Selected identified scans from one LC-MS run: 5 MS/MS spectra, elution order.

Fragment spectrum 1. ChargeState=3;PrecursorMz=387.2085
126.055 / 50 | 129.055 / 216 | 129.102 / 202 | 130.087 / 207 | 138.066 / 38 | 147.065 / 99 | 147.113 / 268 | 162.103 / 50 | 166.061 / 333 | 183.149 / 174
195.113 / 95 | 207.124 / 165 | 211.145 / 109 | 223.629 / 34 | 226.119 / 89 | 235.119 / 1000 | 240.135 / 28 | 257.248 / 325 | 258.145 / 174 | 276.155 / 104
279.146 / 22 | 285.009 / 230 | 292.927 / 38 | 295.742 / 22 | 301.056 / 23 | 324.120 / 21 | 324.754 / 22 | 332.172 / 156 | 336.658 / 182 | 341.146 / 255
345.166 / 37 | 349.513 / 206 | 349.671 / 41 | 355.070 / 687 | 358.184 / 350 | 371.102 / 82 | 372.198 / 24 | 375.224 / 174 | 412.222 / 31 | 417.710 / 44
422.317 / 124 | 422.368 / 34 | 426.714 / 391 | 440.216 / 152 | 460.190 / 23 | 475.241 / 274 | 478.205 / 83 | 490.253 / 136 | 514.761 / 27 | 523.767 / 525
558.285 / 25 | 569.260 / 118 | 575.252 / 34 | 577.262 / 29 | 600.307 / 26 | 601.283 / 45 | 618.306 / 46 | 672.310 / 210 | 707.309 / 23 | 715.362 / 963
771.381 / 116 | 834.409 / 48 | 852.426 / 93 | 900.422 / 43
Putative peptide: IPPHPQDVEK [99%]
Elemental formula: C52H82N14O16
Protein: Protein adenylyltransferase FICD (FICD, Q9BVA6)
Measured neutral mass: 1158.604 Da
Fragment ions: 129.102 = y1-H2O; 130.087 = y1-NH3; 147.113 = y1; 183.149 = a2; 195.113 = internal-PP; 207.124 = internal-PH-CO; 211.145 = b2; 226.119 = internal-PQ; 235.119 = internal-PH; 258.145 = y2-H2O; 276.155 = y2; 332.172 = internal-PPH; 341.146 = internal-PQD; 349.513 = y9+++; 349.671 = y6-NH3++; 358.184 = y6++; 375.224 = y3; 417.710 = y7-H2O++; 426.714 = y7++; 440.216 = internal-PQDV; 475.241 = y8++; 478.205 = internal-HPQD; 490.253 = y4; 514.761 = y9-H2O++; 523.767 = y9++; 569.260 = internal-PQDVE; 601.283 = y5-NH3; 618.306 = y5; 672.310 = internal-PPHPQD; 715.362 = y6; 834.409 = y7-H2O; 852.426 = y7

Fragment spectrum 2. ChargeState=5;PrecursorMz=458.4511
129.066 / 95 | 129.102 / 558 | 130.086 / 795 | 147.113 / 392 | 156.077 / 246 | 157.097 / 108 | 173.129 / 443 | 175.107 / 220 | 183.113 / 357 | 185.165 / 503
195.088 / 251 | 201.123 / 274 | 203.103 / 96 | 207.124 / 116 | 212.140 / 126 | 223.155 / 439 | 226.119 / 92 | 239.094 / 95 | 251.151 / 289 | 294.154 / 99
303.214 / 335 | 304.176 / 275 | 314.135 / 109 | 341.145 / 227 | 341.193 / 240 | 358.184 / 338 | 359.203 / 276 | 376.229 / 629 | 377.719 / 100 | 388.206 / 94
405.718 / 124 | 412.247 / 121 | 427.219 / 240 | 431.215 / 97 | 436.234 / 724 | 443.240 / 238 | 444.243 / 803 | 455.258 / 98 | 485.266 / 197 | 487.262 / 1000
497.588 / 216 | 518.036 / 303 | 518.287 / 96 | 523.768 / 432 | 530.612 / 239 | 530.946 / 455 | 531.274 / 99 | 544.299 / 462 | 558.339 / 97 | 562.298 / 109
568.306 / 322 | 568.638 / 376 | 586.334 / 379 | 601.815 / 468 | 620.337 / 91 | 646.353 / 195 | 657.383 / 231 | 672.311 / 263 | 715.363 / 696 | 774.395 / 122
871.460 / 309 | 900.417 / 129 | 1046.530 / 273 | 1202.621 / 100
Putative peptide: RTTQVLVGHHIPPHPQDVEK [90%]
Elemental formula: C101H162N32O29
Protein: Protein adenylyltransferase FICD (FICD, Q9BVA6)
Measured neutral mass: 2287.219 Da
Fragment ions: 129.102 = y1-H2O; 130.086 = y1-NH3; 147.113 = y1; 294.154 = internal-VGH; 341.145 = internal-PQD; 341.193 = b3-H2O; 358.184 = y6++; 359.203 = b3; 431.215 = internal-VGHH; 485.266 = internal-HHIP; 487.262 = b4; 497.588 = y13+++; 523.768 = y9++; 530.612 = y14+++; 530.946 = y14+++ isotope; 558.339 = a5; 568.306 = y15+++; 568.638 = y15+++ isotope; 586.334 = b5; 672.311 = internal-PPHPQD; 715.363 = y6; 1046.530 = y9

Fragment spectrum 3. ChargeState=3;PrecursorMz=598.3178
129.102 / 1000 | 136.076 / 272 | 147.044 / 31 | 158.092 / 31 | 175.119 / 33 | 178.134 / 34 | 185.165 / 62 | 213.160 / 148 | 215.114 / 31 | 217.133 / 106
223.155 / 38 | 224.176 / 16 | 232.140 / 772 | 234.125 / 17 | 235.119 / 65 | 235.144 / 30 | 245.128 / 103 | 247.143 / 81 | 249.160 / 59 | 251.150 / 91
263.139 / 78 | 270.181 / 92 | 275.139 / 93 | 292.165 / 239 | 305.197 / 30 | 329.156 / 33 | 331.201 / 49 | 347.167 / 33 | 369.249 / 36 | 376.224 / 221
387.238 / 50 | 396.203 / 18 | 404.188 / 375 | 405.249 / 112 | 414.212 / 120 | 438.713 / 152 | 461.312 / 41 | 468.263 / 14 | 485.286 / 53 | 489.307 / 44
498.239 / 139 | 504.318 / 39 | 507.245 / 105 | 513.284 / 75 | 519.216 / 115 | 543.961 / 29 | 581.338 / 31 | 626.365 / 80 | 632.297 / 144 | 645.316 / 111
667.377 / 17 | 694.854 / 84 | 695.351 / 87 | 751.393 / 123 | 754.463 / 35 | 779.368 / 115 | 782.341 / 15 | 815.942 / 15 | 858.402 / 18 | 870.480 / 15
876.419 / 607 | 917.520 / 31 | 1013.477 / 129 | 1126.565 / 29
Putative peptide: YKLVYIHPFIDGN(deam)GR [99%]
Elemental formula: C85H125N21O22
Protein: Protein adenylyltransferase FICD (FICD, Q9BVA6)
Measured neutral mass: 1791.932 Da
Fragment ions: 136.076 = immonium Y; 158.092 = y1-NH3; 175.119 = y1; 185.165 = internal-LV-CO; 213.160 = internal-LV; 215.114 = y2-NH3; 217.133 = internal-PF-CO; 223.155 = internal-IH-CO; 232.140 = y2; 235.119 = internal-HP; 235.144 = internal-VY-CO; 245.128 = internal-PF; 251.150 = internal-IH; 263.139 = internal-VY; 275.139 = b2-NH3; 292.165 = b2; 329.156 = y3-H2O; 347.167 = y3; 376.224 = internal-LVY; 387.238 = b3-H2O; 404.188 = y4; 405.249 = b3; 414.212 = internal-YIH; 438.713 = y8++; 489.307 = internal-LVYI; 498.239 = y9-H2O++; 504.318 = b4; 507.245 = y9++; 513.284 = internal-VYIH; 519.216 = y5; 543.961 = y14+++; 632.297 = y6; 645.316 = y11++; 667.377 = b5; 694.854 = y12++; 695.351 = y12++ isotope; 751.393 = y13++; 779.368 = y7; 858.402 = y8-H2O; 876.419 = y8; 917.520 = b7; 1013.477 = y9; 1126.565 = y10

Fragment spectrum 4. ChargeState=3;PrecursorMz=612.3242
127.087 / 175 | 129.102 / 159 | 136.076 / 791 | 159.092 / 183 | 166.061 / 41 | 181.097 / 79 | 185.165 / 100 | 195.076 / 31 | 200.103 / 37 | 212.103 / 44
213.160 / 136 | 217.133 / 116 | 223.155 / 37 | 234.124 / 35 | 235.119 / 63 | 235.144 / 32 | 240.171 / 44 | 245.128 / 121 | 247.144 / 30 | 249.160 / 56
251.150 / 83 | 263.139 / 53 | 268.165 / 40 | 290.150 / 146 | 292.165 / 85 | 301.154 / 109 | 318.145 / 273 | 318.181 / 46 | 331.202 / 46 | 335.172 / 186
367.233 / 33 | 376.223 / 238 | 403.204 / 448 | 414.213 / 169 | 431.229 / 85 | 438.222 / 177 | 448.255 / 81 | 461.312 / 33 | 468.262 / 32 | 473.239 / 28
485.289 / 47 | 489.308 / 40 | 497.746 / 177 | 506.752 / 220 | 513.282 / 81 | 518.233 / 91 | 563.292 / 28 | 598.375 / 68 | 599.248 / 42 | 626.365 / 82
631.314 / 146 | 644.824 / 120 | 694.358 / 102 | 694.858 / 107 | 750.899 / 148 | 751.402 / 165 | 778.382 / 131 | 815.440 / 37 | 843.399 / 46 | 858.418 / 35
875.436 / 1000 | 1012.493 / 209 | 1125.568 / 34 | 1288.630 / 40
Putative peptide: (carb)-YKLVYIHPFIDGNGR [98%]
Elemental formula: C86H127N23O22
Protein: Protein adenylyltransferase FICD (FICD, Q9BVA6)
Measured neutral mass: 1833.951 Da
Fragment ions: 136.076 = immonium Y; 185.165 = internal-LV-CO; 213.160 = internal-LV; 217.133 = internal-PF-CO; 223.155 = internal-IH-CO; 235.119 = internal-HP; 235.144 = internal-VY-CO; 245.128 = internal-PF; 251.150 = internal-IH; 263.139 = internal-VY; 318.145 = b2-NH3; 335.172 = b2; 376.223 = internal-LVY; 403.204 = y4; 414.213 = internal-YIH; 431.229 = b3-NH3; 438.222 = y8++; 448.255 = b3; 473.239 = internal-PFID; 489.308 = internal-LVYI; 497.746 = y9-H2O++; 506.752 = y9++; 513.282 = internal-VYIH; 518.233 = y5; 563.292 = y10++; 631.314 = y6; 644.824 = y11++; 694.358 = y12++; 694.858 = y12++ isotope; 750.899 = y13++; 751.402 = y13++ isotope; 778.382 = y7; 875.436 = y8; 1012.493 = y9; 1125.568 = y10; 1288.630 = y11

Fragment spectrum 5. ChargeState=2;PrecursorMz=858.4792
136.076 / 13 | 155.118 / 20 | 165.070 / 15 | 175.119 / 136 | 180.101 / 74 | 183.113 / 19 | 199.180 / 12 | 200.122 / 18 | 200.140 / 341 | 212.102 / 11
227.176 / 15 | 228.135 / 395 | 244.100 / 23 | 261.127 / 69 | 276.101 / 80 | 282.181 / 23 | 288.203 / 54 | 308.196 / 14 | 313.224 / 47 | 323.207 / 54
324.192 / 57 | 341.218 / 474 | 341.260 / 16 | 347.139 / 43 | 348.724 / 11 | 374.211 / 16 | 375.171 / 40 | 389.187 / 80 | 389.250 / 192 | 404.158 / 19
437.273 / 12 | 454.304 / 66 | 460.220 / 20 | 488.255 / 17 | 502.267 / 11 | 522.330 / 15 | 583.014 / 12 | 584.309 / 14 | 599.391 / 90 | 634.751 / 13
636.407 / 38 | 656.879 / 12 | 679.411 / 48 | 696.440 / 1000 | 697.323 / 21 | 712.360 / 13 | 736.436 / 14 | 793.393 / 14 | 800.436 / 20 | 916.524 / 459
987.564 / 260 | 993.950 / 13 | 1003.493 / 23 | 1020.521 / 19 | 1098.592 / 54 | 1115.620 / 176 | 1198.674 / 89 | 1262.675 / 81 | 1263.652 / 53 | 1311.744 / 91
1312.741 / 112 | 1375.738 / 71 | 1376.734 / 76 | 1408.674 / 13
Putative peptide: NLILM(ox)QAGYPPITIR [99%]
Elemental formula: C78H130N20O21S
Protein: Protein adenylyltransferase FICD (FICD, Q9BVA6)
Measured neutral mass: 1714.944 Da
Fragment ions: 136.076 = immonium Y; 175.119 = y1; 199.180 = internal-LI-CO; 200.140 = a2; 227.176 = internal-LI; 228.135 = b2; 261.127 = internal-LM(ox); 276.101 = internal-M(ox)Q; 288.203 = y2; 308.196 = internal-PPI; 313.224 = a3; 323.207 = b3-H2O; 324.192 = b3-NH3; 341.218 = b3; 347.139 = internal-M(ox)QA; 374.211 = internal-ILM(ox); 389.187 = internal-LM(ox)Q; 389.250 = y3; 404.158 = internal-M(ox)QAG; 437.273 = b4-NH3; 454.304 = b4; 460.220 = internal-LM(ox)QA; 502.267 = internal-ILM(ox)Q; 522.330 = internal-PPITI; 584.309 = b5-NH3; 599.391 = y5; 679.411 = y6-NH3; 696.440 = y6; 736.436 = b7-CH4SO; 800.436 = b7; 916.524 = y8; 987.564 = y9; 1003.493 = b9-NH3; 1020.521 = b9; 1098.592 = y10-NH3; 1115.620 = y10; 1311.744 = y12-CH4SO; 1312.741 = y12-CH4SO isotope; 1375.738 = y12; 1376.734 = y12 isotope

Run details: Organism(s): Homo sapiens. Peptide fragmentation: HCD.